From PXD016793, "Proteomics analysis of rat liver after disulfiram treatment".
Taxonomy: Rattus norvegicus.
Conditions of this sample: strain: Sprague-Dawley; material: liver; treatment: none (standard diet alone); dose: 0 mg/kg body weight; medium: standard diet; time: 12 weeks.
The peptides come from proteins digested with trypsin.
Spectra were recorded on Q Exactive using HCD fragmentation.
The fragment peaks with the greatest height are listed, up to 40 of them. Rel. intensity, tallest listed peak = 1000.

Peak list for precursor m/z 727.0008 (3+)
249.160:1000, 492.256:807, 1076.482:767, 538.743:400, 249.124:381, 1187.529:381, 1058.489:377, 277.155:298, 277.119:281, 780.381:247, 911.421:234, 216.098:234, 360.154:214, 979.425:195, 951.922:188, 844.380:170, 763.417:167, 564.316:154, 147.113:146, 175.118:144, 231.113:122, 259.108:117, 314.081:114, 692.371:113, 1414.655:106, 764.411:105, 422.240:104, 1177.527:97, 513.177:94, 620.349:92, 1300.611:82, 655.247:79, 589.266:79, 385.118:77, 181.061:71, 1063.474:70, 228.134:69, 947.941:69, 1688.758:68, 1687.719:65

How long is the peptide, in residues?
The peptide has 18 residues.

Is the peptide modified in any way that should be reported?
Yes: carbamidomethylation on C13.

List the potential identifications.
1. IYSQSGENIEFMC(cam)KPGYR | 99%

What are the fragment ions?
m/z 175.118: y1
m/z 216.098: internal SQ
m/z 228.134: internal NI
m/z 249.124: internal EF-CO
m/z 249.160: a2
m/z 259.108: internal EF-H2O
m/z 277.119: internal EF
m/z 277.155: b2
m/z 492.256: y4
m/z 620.349: y5
m/z 780.381: y6
m/z 844.380: b14^2
m/z 911.421: y7
m/z 951.922: y16^2
m/z 1058.489: y8
m/z 1187.529: y9
m/z 1300.611: y10
m/z 1414.655: y11

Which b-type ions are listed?
b2 and b14.

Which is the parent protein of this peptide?
Complement factor H (Cfh, Q91YB6), residues 1196 to 1213 (shared; other genes: 2).

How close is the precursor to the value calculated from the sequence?
Theoretical m/z = 727.0031, thus error = -3.1 ppm.